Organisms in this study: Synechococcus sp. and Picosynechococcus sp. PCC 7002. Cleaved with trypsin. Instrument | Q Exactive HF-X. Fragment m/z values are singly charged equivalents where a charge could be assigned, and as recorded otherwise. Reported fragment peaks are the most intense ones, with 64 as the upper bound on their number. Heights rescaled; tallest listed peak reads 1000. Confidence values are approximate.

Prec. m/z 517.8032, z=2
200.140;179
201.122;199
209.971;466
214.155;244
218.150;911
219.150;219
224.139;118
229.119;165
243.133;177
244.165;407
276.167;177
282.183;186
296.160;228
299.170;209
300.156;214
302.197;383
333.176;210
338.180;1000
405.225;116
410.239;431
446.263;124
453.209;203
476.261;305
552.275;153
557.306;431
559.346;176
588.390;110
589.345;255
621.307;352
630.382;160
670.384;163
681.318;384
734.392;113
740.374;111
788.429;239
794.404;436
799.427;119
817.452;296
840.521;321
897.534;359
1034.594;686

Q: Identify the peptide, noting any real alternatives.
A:
- HGPIALLDAK 0.99

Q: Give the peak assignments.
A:
m/z 218.150: y2
m/z 333.176: y3
m/z 446.263: y4
m/z 559.346: y5
m/z 630.382: y6
m/z 840.521: y8
m/z 897.534: y9
m/z 405.225: b4
m/z 476.261: b5
m/z 589.345: b6
m/z 817.452: b8
m/z 200.140: y2-H2O
m/z 201.122: y2-NH3
m/z 1034.594: precursor
m/z 282.183: int(PIA)
m/z 300.156: int(LDA)

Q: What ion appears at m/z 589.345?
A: Ion b6 is the peak at m/z 589.345: the first 6 residues (HGPIAL), charge 1+.

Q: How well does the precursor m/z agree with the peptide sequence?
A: By calculation the m/z is 517.8033, which means an error of -0.2 ppm.

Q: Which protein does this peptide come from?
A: Glutamine--fructose-6-phosphate aminotransferase [isomerizing] (glmS, A0ABT6EVP3, Candidatus Synechococcus), residues 527 to 536.

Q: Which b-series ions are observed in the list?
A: b4, b5, b6 and b8.